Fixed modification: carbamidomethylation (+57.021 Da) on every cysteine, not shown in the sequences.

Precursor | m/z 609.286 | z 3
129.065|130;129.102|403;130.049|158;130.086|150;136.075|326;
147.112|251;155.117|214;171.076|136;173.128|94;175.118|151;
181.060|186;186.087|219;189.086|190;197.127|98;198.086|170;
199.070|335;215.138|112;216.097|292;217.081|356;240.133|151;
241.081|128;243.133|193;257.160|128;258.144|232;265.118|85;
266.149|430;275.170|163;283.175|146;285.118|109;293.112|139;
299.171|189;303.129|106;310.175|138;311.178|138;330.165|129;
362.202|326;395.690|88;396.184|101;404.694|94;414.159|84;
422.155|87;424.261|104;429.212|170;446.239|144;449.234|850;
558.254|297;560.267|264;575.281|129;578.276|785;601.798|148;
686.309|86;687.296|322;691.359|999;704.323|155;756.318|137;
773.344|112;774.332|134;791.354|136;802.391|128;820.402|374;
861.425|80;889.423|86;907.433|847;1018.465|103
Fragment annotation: 147.112 -> y1 +K, 275.170 -> y2 +Q, 362.202 -> y3 +S, 449.234 -> y4 +S, 578.276 -> y5 +E, 691.359 -> y6 +L, 820.402 -> y7 +E, 907.433 -> y8 +S, 283.175 -> b2 +[+26.0157]-QK, 446.239 -> b3 +Y, 575.281 -> b4 +E, 704.323 -> b5 +E, 791.354 -> b6 +S, 396.184 -> b6(2+), 129.102 -> y1-H2O, 130.086 -> y1-NH3, 257.160 -> y2-H2O, 258.144 -> y2-NH3, 560.267 -> y5-H2O, 802.391 -> y7-H2O, 889.423 -> y8-H2O, 1018.465 -> y9-NH3, 266.149 -> b2-NH3, 429.212 -> b3-NH3, 558.254 -> b4-NH3, 686.309 -> b5-H2O, 687.296 -> b5-NH3, 773.344 -> b6-H2O, 774.332 -> b6-NH3, 189.086 -> ES-CO internal, 198.086 -> SQ-H2O internal, 199.070 -> ES-H2O internal, 215.138 -> EL-CO internal, 216.097 -> SQ internal, 217.081 -> ES internal, 243.133 -> EL internal, 265.118 -> YE-CO internal, 285.118 -> SQS-H2O internal, 293.112 -> YE internal, 303.129 -> SQS internal, 330.165 -> SEL internal, 422.155 -> YEE internal, 136.075 -> imm(Y)
Proposed sequence: [+26.0157]-QKYEESQSELESSQK (probable)
Modifications: an acetaldehyde adduct on the N-terminus | Calculated monoisotopic mass: 1824.8378 Da | Matched intensity: 79% | Bonds covered: 13 of 14

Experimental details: The biological source of the sample is Mus musculus. Experimental condition: genotype: wild type; treatment: anti-DBT antibody pull-down. Proteolysis: trypsin. Instrument used: Q Exactive. Fragmentation used: HCD.